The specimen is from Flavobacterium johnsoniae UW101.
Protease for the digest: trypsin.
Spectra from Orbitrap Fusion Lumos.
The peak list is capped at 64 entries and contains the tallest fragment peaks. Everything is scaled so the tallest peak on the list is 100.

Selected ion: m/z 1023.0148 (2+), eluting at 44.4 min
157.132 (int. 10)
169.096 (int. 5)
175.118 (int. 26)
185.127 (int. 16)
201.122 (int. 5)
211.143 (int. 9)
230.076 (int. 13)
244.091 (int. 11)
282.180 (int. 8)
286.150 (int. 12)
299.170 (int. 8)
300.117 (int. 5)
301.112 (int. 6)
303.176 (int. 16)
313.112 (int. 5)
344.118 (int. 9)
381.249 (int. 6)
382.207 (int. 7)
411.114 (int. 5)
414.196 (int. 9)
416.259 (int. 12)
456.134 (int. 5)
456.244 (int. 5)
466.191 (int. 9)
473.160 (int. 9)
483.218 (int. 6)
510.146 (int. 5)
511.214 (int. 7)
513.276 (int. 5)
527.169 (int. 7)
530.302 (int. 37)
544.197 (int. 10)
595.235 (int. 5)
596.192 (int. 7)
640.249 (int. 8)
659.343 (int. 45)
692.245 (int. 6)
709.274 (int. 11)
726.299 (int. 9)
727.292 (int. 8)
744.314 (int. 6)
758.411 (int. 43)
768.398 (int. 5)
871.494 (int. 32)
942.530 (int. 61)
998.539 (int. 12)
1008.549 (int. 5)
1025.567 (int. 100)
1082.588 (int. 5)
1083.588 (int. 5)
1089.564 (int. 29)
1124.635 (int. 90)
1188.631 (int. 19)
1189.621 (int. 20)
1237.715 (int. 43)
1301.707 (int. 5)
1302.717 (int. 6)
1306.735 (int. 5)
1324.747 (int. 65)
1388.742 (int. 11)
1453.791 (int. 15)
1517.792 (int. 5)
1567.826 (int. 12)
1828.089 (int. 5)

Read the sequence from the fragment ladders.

Precursor: m/z 1023.0148; charge: 2+; neutral mass: 2044.015 Da.

Series: y; read from: C-terminus; start: water plus a proton (19.018):
y1 175.118: +156.100 = R
y2 303.176: +128.058 = Q
y3 416.259: +113.083 = L/I
y4 530.302: +114.043 = N
y5 659.343: +129.041 = E
y6 758.411: +99.068 = V
y7 871.494: +113.083 = L/I
y8 942.530: +71.036 = A
y9 1089.564: +147.034 = M(+15.99)
y10 1188.631: +99.067 = V
y11 1301.707: +113.076 = L/I
y12 1388.742: +87.035 = S
y13 1517.792: +129.050 = E
The whole peptide (MH+) lies 527.23 above the last y ion, matching an unassigned stretch

Reading from the N-terminal end, the b series starts at a proton (1.007):
b2 185.127: +184.120 = tentatively A + L/I, order unknown
b3 299.170: +114.043 = N
b4 414.196: +115.026 = D
b(n) 744.314: +330.118 = an unassigned stretch

Between the cleavages of b 414.196 and y 1517.792, by the precursor mass: 114.04 = N

Together the steps give [184.120 Da]NDNESLVM[+15.9949]ALVENLQR, with each open stretch written as its mass. L = Leu or Ile.

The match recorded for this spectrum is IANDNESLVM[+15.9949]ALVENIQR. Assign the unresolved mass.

The gap of 184.120 is IA, calculated 184.121.
Peptide mass: 2044.026 Da (calculated).

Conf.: firm
Assigned peaks: 157.132 [a2]; 175.118 [y1]; 185.127 [b2]; 201.122 [internal-SL]; 230.076 [internal-ND]; 244.091 [internal-NE]; 286.150 [y2-17]; 299.170 [b3]; 301.112 [internal-AND]; 303.176 [y2]; 344.118 [internal-NDN]; 414.196 [b4]; 416.259 [y3]; 456.244 [internal-LVEN]; 473.160 [internal-NDNE]; 511.214 [b5-17]; 513.276 [y4-17]; 530.302 [y4]; 640.249 [b6-17]; 659.343 [y5]; 726.299 [b7-18]; 727.292 [b7-17]; 744.314 [b7]; 758.411 [y6]; 871.494 [y7]; 942.530 [y8]; 1025.567 [y9-64]; 1089.564 [y9]; 1124.635 [y10-64]; 1188.631 [y10]; 1237.715 [y11-64]; 1301.707 [y11]; 1302.717 [y11 13C]; 1324.747 [y12-64]; 1388.742 [y12]; 1453.791 [y13-64]; 1517.792 [y13]; 1567.826 [y14-64]